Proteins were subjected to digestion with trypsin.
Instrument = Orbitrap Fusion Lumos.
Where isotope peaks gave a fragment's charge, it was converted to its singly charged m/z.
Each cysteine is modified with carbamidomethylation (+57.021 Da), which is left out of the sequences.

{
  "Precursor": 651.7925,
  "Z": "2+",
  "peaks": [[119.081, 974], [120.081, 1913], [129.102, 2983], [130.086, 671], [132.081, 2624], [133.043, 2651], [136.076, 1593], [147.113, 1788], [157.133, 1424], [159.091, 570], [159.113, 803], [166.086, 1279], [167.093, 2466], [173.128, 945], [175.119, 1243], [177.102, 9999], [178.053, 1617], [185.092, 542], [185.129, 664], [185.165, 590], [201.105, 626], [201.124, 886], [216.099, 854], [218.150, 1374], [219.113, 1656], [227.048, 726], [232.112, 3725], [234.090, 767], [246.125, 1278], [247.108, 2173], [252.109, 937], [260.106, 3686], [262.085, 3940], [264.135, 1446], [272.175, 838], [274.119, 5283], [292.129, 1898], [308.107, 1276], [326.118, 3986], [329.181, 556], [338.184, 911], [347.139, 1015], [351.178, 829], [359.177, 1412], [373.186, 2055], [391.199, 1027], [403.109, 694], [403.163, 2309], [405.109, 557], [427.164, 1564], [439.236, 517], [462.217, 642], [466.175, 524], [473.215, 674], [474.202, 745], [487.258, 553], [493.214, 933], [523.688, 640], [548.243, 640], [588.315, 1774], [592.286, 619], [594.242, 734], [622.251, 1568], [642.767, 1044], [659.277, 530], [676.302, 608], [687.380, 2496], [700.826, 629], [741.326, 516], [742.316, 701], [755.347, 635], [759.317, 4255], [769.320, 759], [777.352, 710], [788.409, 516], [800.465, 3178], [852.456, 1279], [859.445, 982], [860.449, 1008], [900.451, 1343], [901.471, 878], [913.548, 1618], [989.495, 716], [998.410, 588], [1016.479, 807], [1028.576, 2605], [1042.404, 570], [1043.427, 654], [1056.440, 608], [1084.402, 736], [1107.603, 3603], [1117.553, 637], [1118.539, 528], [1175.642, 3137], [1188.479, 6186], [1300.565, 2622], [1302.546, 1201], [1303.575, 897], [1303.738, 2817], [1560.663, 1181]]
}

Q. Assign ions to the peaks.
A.
immonium F 120.08
immonium C(cam) 133.04
immonium Y 136.08
y1 166.09
a2 264.14
b2-H2O 274.12
b2 292.13
y2-H2O 308.11
y2 326.12
b3-NH3 403.16
y3 427.16
b4-H2O 473.22
b4-NH3 474.20
b5 548.24
b6-NH3 659.28
b6 676.30
y6 755.35
b7 777.35

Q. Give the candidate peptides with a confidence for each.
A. QYQAGQTVTCF (secure)

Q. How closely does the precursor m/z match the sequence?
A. The error is -0.5 ppm relative to the theoretical m/z of 651.7928.